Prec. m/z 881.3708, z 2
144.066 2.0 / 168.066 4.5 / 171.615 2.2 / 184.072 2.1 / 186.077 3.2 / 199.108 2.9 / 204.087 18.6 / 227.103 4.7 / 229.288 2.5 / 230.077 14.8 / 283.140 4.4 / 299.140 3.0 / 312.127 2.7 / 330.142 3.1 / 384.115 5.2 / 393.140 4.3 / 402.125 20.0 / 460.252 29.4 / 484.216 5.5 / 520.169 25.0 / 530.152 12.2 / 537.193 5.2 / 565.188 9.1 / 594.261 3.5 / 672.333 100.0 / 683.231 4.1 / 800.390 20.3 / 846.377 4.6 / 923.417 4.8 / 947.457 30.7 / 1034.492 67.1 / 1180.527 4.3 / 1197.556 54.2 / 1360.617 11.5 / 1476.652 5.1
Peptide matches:
  GDNDYYSFQPDRDLG - 0.99
Precursor mass error: -0.4 ppm
Share of listed intensity explained: 77%
Bond coverage: 7 of 14
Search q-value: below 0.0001
Protein: Interleukin-3 receptor class 2 subunit beta (Csf2rb2, P26954)
Protein's organism: Mus musculus
Annotation:
460.252 y(4)
672.333 y(6)
800.390 y(7)
947.457 y(8)
1034.492 y(9)
1197.556 y(10)
1360.617 y(11)
402.125 b(4)
565.188 b(5)
1180.527 y(10)-17
384.115 b(4)-18
537.193 a(5)
230.077 int. DN
393.140 int. NDY
484.216 int. PDRD

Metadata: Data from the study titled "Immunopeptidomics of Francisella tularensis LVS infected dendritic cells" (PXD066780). No protease step here; the peptides were measured undigested. Instrument of acquisition: Q Exactive.